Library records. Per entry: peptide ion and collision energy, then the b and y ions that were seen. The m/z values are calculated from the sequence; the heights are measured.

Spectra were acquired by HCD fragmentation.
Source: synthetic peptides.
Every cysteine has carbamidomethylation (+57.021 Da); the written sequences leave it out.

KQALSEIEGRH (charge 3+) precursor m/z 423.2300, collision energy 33
110.071,25 <Imm-H>
156.077,42 <y1>
185.103,5 <y3²⁺>
249.625,5 <y4²⁺>
257.161,6 <b2>
264.661,2 <b5²⁺>
306.167,11 <y5²⁺>
328.198,10 <b3>
369.199,62 <y3>
414.204,4 <y7²⁺>
441.282,14 <b4>
470.746,1 <y8²⁺>
498.242,100 <y4>
506.265,2 <y9²⁺>
528.314,10 <b5>
611.326,23 <y5>
657.357,22 <b6>
740.369,5 <y6>
770.441,2 <b7>
827.401,8 <y7>
940.485,2 <y8>

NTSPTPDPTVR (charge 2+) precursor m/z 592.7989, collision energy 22
175.119,1 <y1>
216.098,75 <b2>
303.130,13 <b3>
342.687,2 <y6²⁺>
393.211,2 <y7²⁺>
441.738,37 <y8²⁺>
472.288,13 <y4>
485.254,48 <y9²⁺>
501.230,5 <b5>
535.777,6 <y10²⁺>
684.367,25 <y6>
713.310,2 <b7>
785.415,5 <y7>
882.468,100 <y8>
969.500,29 <y9>

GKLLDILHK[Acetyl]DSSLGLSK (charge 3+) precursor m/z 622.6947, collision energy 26
147.113,5 <y1>
186.124,22 <b2>
234.145,4 <y2>
299.208,8 <b3>
347.229,1 <y3>
404.250,1 <y4>
412.292,3 <b4>
445.777,4 <b8²⁺>
527.319,3 <b5>
530.829,3 <b9²⁺>
557.299,12 <y10²⁺>
588.343,7 <b10²⁺>
613.841,9 <y11²⁺>
670.383,11 <y12²⁺>
675.375,1 <b12²⁺>
691.398,3 <y7>
727.896,24 <y13²⁺>
731.917,1 <b13²⁺>
753.487,2 <b7>
760.428,4 <b14²⁺>
784.438,53 <y14²⁺>
806.425,7 <y8>
816.970,4 <b15²⁺>
840.980,100 <y15²⁺>
976.531,6 <y9>
1113.590,5 <y10>

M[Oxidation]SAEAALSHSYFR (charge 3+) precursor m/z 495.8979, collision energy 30
175.119,17 <y1>
235.075,24 <b2>
306.112,9 <b3>
322.187,3 <y2>
355.174,34 <y5²⁺>
398.690,41 <y6²⁺>
455.233,34 <y7²⁺>
485.251,20 <y3>
490.751,61 <y8²⁺>
526.270,100 <y9²⁺>
572.283,56 <y4>
590.791,47 <y10²⁺>
626.309,50 <y11²⁺>
669.826,24 <y12²⁺>
709.342,39 <y5>
796.374,80 <y6>
909.458,33 <y7>
980.495,19 <y8>
1051.532,14 <y9>

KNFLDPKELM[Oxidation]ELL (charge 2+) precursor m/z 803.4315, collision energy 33
132.102,8 <y1>
243.145,20 <b2>
245.186,15 <y2>
374.229,1 <y3>
390.214,13 <b3>
486.761,3 <b8²⁺>
503.298,21 <b4>
521.264,4 <y4>
543.303,3 <b9²⁺>
616.821,5 <b10²⁺>
618.325,100 <b5>
634.348,2 <y5>
681.342,23 <b11²⁺>
715.377,9 <b6>
737.884,16 <b12²⁺>
843.472,7 <b7>
891.486,2 <y7>
988.538,40 <y8>
1085.599,8 <b9>
1103.565,4 <y9>
1216.649,2 <y10>
1232.634,3 <b10>
1361.677,1 <b11>
1363.718,2 <y11>

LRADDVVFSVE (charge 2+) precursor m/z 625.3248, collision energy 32
148.060,39 <y1>
247.129,38 <y2>
334.161,6 <y3>
335.680,4 <b6²⁺>
385.214,8 <b7²⁺>
456.257,6 <b4>
458.748,3 <b8²⁺>
481.229,5 <y4>
502.264,4 <b9²⁺>
571.283,26 <b5>
670.352,77 <b6>
769.420,100 <b7>
916.489,34 <b8>
1003.521,38 <b9>
1102.589,7 <b10>

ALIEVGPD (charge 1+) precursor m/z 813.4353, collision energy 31
185.128,44 <b2>
231.098,85 <y2>
288.119,69 <y3>
298.213,49 <b3>
387.187,36 <y4>
427.255,100 <b4>
526.324,16 <b5>
583.345,12 <b6>

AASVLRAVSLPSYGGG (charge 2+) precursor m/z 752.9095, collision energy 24
190.082,3 <y3>
230.114,1 <b3>
353.146,10 <y4>
440.178,1 <y5>
484.798,1 <b10²⁺>
533.324,2 <b11²⁺>
537.230,100 <y6>
576.840,2 <b12²⁺>
598.367,2 <b6>
650.314,8 <y7>
658.372,1 <b13²⁺>
669.404,2 <b7>
686.883,4 <b14²⁺>
715.394,3 <b15²⁺>
737.346,6 <y8>
768.473,22 <b8>
855.505,10 <b9>
968.589,95 <b10>
1063.553,2 <y11>
1152.674,10 <b12>
1176.637,2 <y12>
1315.737,3 <b13>

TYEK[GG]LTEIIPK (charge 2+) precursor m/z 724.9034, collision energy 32
147.113,8 <y1>
244.166,100 <y2>
265.118,15 <b2>
357.250,11 <y3>
394.161,3 <b3>
470.334,4 <y4>
528.327,2 <y8²⁺>
592.848,4 <y9²⁺>
599.376,4 <y5>
636.299,5 <b4>
674.380,3 <y10²⁺>
700.424,15 <y6>
749.383,7 <b5>
813.508,20 <y7>
850.430,2 <b6>
979.473,6 <b7>
1055.646,12 <y8>
1092.557,10 <b8>
1184.688,14 <y9>
1205.641,6 <b9>

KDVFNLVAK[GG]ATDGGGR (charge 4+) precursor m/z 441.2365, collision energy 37
175.119,9 <y1>
232.140,5 <y2>
244.129,8 <b2>
289.162,6 <y3>
343.198,17 <b3>
346.183,62 <y4>
438.220,10 <y8²⁺>
461.210,25 <y5>
473.739,5 <y9²⁺>
490.266,14 <b4>
562.258,43 <y6>
604.309,20 <b5>
633.295,100 <y7>
717.393,17 <b6>
875.433,6 <y8>
946.470,4 <y9>

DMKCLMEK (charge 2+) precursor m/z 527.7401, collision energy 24
147.113,13 <y1>
247.075,4 <b2>
276.155,7 <y2>
375.170,1 <b3>
404.706,30 <y6²⁺>
407.196,4 <y3>
470.227,100 <y7²⁺>
520.280,4 <y4>
535.200,3 <b4>
648.284,3 <b5>
680.311,26 <y5>
779.325,5 <b6>
808.406,21 <y6>
908.367,6 <b7>

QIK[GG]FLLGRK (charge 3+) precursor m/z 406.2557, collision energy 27
147.113,2 <y1>
180.621,2 <y3²⁺>
237.163,17 <y4²⁺>
242.150,2 <b2>
293.705,6 <y5²⁺>
303.214,1 <y2>
360.235,67 <y3>
367.240,5 <y6²⁺>
473.319,100 <y4>
484.288,1 <b3>
488.309,17 <y7²⁺>
535.827,3 <b8²⁺>
544.851,5 <y8²⁺>
586.404,24 <y5>
733.472,10 <y6>

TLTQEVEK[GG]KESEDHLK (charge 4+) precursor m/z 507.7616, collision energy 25
147.113,5 <y1>
215.139,22 <b2>
260.197,2 <y2>
316.187,2 <b3>
397.256,3 <y3>
409.882,2 <y9³⁺>
485.919,5 <y11³⁺>
493.251,3 <y8²⁺>
512.283,3 <y4>
522.272,10 <b8²⁺>
528.934,2 <y12³⁺>
571.620,4 <y13³⁺>
573.288,4 <b5>
605.302,100 <y14³⁺>
614.320,7 <y9²⁺>
641.325,1 <y5>
642.997,8 <y15³⁺>
678.841,16 <y10²⁺>
728.376,16 <y11²⁺>
792.897,39 <y12²⁺>
856.926,3 <y13²⁺>